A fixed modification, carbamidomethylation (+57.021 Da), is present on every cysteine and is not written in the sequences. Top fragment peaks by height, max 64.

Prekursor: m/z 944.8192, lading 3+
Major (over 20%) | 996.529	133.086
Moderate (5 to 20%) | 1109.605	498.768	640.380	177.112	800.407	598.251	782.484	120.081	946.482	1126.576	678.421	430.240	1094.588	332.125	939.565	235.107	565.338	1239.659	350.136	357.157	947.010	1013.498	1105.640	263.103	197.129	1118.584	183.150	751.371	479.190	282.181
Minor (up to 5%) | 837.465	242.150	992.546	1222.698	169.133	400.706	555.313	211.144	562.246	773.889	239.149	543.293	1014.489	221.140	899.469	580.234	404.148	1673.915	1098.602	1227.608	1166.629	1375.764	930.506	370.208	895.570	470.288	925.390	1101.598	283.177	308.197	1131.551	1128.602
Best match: DFSFTPTFSEPSGPLLLPVCPLPTGR (confidence 0.90)
Modified residues: only the fixed ones | Molecular formula: C131H198N30O38S | Intensity explained: 58% | Bond coverage: 11 of 25 | Protein: Histone-lysine N-methyltransferase SETD1B (SETD1B, Q9UPS6) | Location: 1429-1454 | Organism: Homo sapiens | Precursor neutral mass: 2831.436 Da | Residues the ladder does not order: D1-F2, F4-T5, P6-E10, P11-L15, P21-L22, P23-R26
Peak annotations:
  996.53 y9
  1109.61 y10
  498.77 y9^2
  640.38 y6
  800.41 y7
  598.25 b5
  120.08 F immonium
  430.24 y4
  332.13 b3-H2O
  235.11 a2
  565.34 int(PSGPLL)
  350.14 b3
  357.16 int(PVC)
  263.10 b2
  197.13 int(PV)
  183.15 int(PL-CO)
  479.19 b4-H2O
  837.47 y16^2
  1222.70 y11
  169.13 int(PV-CO)
  400.71 y7^2
  555.31 y10^2
  211.14 int(PL)
  899.47 y8
  580.23 b5-H2O
  1673.92 y16
  308.20 int(PLP)

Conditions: Source organism: Homo sapiens. Sample details: material: prostate tissue, FFPE radical prostatectomy; extract: whole cell protein extract, FASP digest; method: super-SILAC spike-in, SAX fractionation, Q Exactive. Enzyme used for proteolysis: trypsin. Fragment ions were generated by HCD.